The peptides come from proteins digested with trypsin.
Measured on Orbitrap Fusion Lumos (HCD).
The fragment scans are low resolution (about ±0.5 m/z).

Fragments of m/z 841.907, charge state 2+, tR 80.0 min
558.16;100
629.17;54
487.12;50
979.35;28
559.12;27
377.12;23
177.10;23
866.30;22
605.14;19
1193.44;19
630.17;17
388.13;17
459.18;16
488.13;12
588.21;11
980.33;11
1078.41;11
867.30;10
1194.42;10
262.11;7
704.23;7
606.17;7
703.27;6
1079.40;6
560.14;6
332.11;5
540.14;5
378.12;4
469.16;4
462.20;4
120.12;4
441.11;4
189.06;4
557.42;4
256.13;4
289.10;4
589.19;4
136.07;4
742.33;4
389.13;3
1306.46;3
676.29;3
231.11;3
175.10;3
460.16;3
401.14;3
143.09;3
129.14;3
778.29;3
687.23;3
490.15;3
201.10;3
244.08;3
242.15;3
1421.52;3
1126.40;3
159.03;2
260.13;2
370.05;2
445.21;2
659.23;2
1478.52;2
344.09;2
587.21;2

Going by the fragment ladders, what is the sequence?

The precursor ion at m/z 841.907 carries charge 2+, so its neutral mass is 1681.799 Da.

y-ion series, C-terminus onward, starting at 19.018 (water plus a proton):
y1 175.10: +156.08 = R
y ion 289.10: +114.00 = a gap consistent with N, or G + G
y ion 459.18: +170.08 = maybe A + V, or G + L/I; order not shown
y ion 588.21: +129.03 = E
y ion 703.27: +115.06 = D
y ion 866.30: +163.03 = Y
y ion 979.35: +113.05 = L/I
y ion 1078.41: +99.06 = V
y ion 1193.44: +115.03 = D
y ion 1306.46: +113.02 = L/I
y ion 1421.52: +115.06 = D
y ion 1478.52: +57.00 = G
The whole peptide (MH+) lies 204.29 above the last y ion, matching F with the terminal +57.02

b series read N-terminus first; origin at a proton (1.007):
b2 262.11: +261.10 = maybe C(+57.02) + T, or F + N, or M(+15.99) + N; order not shown
b3 377.12: +115.01 = D
b4 490.15: +113.03 = L/I
b5 605.14: +114.99 = D
b6 704.23: +99.09 = V

Together the steps give (+57.02)-FGDLDVLYDE<gap 170.08><gap 114.00>R, with each open stretch written as its mass. Each L may be isoleucine.

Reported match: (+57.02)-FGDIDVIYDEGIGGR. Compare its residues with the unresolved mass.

GI accounts for the 170.08 gap (calc. 170.106).
GG accounts for the 114.00 gap (calc. 114.043).
Its calculated mass is 1681.795 Da, and the precursor gives 1681.799.

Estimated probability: 85%
Assigned peaks:
m/z 120.12: Imm-F
m/z 136.07: Imm-Y
m/z 175.10: y1
m/z 177.10: a1
m/z 244.08: b2-H2O
m/z 262.11: b2
m/z 289.10: y3
m/z 377.12: b3
m/z 378.12: b3 M+1
m/z 441.11: y5-H2O
m/z 459.18: y5
m/z 460.16: y5 M+1
m/z 462.20: a4
m/z 490.15: b4
m/z 587.21: b5-H2O
m/z 588.21: y6
m/z 589.19: y6 M+1
m/z 605.14: b5
m/z 606.17: b5 M+1
m/z 676.29: a6
m/z 687.23: b6-NH3
m/z 703.27: y7
m/z 704.23: b6
m/z 866.30: y8
m/z 867.30: y8 M+1
m/z 979.35: y9
m/z 1078.41: y10
m/z 1079.40: y10 M+1
m/z 1193.44: y11
m/z 1194.42: y11 M+1
m/z 1306.46: y12
m/z 1421.52: y13
m/z 1478.52: y14